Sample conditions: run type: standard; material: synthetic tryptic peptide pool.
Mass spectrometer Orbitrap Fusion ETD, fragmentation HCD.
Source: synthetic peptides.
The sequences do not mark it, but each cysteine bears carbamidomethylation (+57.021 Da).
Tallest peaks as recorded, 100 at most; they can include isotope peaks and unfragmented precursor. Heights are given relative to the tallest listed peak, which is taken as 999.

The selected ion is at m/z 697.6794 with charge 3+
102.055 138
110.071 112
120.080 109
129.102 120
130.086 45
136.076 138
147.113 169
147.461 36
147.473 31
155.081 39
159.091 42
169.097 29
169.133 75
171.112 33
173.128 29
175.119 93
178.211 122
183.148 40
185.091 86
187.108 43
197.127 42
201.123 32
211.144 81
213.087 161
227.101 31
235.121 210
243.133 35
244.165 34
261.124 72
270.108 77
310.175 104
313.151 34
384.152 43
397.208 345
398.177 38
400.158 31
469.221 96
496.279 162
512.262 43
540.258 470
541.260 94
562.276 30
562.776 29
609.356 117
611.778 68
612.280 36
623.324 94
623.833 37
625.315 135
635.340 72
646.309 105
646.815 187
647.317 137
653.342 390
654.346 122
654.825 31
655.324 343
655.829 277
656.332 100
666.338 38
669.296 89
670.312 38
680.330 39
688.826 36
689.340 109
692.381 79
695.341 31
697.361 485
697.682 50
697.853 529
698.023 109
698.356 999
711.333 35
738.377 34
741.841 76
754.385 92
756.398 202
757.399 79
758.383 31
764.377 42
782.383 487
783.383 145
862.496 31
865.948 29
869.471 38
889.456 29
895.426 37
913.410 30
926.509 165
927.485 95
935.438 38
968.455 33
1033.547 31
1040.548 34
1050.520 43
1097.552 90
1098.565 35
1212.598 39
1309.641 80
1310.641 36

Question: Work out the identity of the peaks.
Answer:
y1 +K 147.113
y2 +Y 310.175
y3 +S 397.208
y4 +V 496.279
y5 +I 609.356
y6 +M[+15.9949] 756.398
y7 +L 869.471
y8 +G 926.509
y9 +N 1040.548
y10 +G 1097.552
y11 +D 1212.598
y12 +P 1309.641
y12^2 655.324
b2 +PH 235.121
b3 +Y 398.177
b4 +A 469.221
b5 +A 540.258
b6 +I 653.342
b7 +E 782.383
b12^2 611.778
b14^2 +LM[+15.9949] 741.841
y1-18 129.102
y1-17 130.086
y6-18 738.377
y8-64 862.496
y9-17^2 512.262
y12-64^2 623.324
y12-18^2 646.309
y12-17^2 646.815
y13-17^2 711.333
b6-18 635.340
b7-18 764.377
a7 754.385
precursor^3 697.682
VS-18 internal 169.097
GL internal 171.112
PD-28 internal 185.091
VS internal 187.108
PD internal 213.087
EP internal 227.101
IE internal 243.133
LM[+15.9949] internal 261.124
PDG internal 270.108
PDGN internal 384.152
imm E 102.055
imm H 110.071
imm Y 136.076
b5+i 541.260
b12^2+i 612.280
y12-64^2+i 623.833
y12-17^2+i 647.317
b6+i 654.346
y12^2+i 655.829
y12^2+2i 656.332
precursor^3+i 698.023
y6+i 757.399
b7+i 783.383
y10+i 1098.565
y12+i 1310.641

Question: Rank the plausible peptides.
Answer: PHYAAIEPDGNGLM[+15.9949]IVSYK (very strong)